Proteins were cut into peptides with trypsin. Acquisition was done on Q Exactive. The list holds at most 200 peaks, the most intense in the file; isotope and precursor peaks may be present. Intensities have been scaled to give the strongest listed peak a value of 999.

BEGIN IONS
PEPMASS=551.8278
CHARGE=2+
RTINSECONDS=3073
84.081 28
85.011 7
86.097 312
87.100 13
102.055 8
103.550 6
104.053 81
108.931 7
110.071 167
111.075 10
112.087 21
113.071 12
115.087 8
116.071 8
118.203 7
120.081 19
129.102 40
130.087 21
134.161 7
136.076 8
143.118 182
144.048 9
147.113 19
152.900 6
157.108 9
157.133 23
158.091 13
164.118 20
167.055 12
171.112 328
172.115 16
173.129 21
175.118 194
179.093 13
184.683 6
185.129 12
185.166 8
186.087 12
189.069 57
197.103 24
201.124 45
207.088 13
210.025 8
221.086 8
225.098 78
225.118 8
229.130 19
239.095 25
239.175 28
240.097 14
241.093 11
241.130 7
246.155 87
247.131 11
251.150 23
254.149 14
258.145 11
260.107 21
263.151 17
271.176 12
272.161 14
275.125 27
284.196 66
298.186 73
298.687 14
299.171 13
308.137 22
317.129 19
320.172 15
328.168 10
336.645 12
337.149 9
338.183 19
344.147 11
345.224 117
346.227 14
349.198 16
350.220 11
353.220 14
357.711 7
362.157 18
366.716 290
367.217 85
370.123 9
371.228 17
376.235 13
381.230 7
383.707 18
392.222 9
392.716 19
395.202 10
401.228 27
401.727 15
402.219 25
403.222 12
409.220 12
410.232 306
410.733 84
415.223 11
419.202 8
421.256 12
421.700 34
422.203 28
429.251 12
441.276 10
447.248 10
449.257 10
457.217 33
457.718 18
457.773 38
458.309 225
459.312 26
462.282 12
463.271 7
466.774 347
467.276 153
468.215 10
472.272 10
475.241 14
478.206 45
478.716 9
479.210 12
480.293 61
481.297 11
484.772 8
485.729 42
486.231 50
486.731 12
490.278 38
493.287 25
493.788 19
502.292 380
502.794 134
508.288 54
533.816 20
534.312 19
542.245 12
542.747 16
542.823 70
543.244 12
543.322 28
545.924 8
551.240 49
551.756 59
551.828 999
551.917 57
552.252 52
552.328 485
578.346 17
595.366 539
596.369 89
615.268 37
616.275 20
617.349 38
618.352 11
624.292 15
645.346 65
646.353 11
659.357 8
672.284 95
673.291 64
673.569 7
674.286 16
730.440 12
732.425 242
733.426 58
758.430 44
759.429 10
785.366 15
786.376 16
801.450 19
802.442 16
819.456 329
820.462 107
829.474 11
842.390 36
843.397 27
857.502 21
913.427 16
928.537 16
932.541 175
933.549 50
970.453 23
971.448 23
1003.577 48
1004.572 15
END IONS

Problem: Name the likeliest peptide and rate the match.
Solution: VALSHHLVAR
Confidence: secure

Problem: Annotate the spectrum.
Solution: 86.097 immonium L/I, 87.100 immonium L/I M+1, 110.071 immonium H, 111.075 immonium H M+1, 112.087 immonium R-17, 143.118 a2, 157.108 y1-18, 157.133 internal AL-28, 158.091 y1-17, 171.112 b2, 172.115 b2 M+1, 173.129 internal LS-28, 175.118 y1, 185.129 internal AL, 197.103 internal SH-28, 201.124 internal LS, 207.088 internal SH-18, 225.098 internal SH, 229.130 y2-17, 246.155 y2, 247.131 internal HH-28, 251.150 internal HL, 254.149 internal ALS-18, 272.161 internal ALS, 275.125 internal HH, 284.196 b3, 298.186 y5^2, 298.687 y5^2 M+1, 320.172 internal LSH-18, 338.183 internal LSH, 344.147 internal SHH-18, 345.224 y3, 346.227 y3 M+1, 350.220 internal HLV, 353.220 b4-18, 362.157 internal SHH, 366.716 y6^2, 367.217 y6^2 M+1, 371.228 b4, 401.228 y7-18^2, 401.727 y7-18^2 M+1, 409.220 internal ALSH, 410.232 y7^2, 410.733 y7^2 M+1, 421.256 internal HLVA, 429.251 b8^2, 457.773 y8-18^2, 458.309 y4, 459.312 y4 M+1, 466.774 y8^2, 467.276 y8^2 M+1, 475.241 internal LSHH, 480.293 a5, 481.297 a5 M+1, 490.278 b5-18, 493.287 y9-18^2, 493.788 y9-18^2 M+1, 502.292 y9^2, 502.794 y9^2 M+1, 508.288 b5, 542.823 prec-18^2, 543.322 prec-18^2 M+1, 551.828 prec^2, 552.328 prec^2 M+1, 595.366 y5, 596.369 y5 M+1, 617.349 a6, 618.352 a6 M+1, 645.346 b6, 646.353 b6 M+1, 730.440 a7, 732.425 y6, 733.426 y6 M+1, 758.430 b7, 759.429 b7 M+1, 801.450 y7-18, 819.456 y7, 820.462 y7 M+1, 857.502 b8, 928.537 b9, 932.541 y8, 933.549 y8 M+1, 1003.577 y9, 1004.572 y9 M+1
Looks chimeric with: MGAGLGHGMDR, 2+, precursor 551.25. Ions: 189.069 b2, 260.107 b3, 317.129 b4, 478.206 y4, 615.268 y5, 624.292 b7, 672.284 y6, 785.366 y7, 842.390 y8, 913.427 y9, 970.453 y10